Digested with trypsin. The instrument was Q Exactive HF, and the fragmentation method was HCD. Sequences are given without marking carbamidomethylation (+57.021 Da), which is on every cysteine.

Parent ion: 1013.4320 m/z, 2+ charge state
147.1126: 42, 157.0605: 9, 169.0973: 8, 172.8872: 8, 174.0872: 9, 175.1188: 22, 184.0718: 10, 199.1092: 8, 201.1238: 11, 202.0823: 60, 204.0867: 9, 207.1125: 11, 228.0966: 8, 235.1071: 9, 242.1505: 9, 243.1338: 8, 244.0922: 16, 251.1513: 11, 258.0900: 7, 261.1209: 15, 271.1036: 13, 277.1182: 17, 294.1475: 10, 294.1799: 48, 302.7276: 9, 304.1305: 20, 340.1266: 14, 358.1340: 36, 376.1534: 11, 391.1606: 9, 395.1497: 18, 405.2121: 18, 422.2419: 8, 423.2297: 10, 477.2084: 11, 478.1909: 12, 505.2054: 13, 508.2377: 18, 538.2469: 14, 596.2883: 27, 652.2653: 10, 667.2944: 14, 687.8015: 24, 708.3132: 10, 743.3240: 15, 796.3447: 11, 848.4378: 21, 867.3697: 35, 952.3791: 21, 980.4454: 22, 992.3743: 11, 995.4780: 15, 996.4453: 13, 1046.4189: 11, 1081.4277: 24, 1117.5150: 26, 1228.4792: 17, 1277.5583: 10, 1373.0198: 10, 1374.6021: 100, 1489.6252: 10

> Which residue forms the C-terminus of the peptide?
K (lysine).

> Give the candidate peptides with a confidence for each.
1) NSSSFEPCHIAEEDEFK [99%]

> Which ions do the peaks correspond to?
147.1126 -> y1, 174.0872 -> a2, 184.0718 -> b2-H2O, 202.0823 -> b2, 207.1125 -> int SF-CO, 235.1071 -> int SF, 251.1513 -> int HI, 258.0900 -> int PC, 261.1209 -> a3, 271.1036 -> b3-H2O, 277.1182 -> int FE, 294.1799 -> y2, 358.1340 -> b4-H2O, 376.1534 -> b4, 395.1497 -> int PCH, 405.2121 -> y3-H2O, 423.2297 -> y3, 505.2054 -> b5-H2O, 508.2377 -> int PCHI, 538.2469 -> y4, 652.2653 -> b6, 667.2944 -> y5, 687.8015 -> y11^2, 708.3132 -> int PCHIAE, 743.3240 -> y12-H2O^2, 796.3447 -> y6, 867.3697 -> y7, 980.4454 -> y8, 1046.4189 -> b9, 1117.5150 -> y9, 1277.5583 -> y10, 1374.6021 -> y11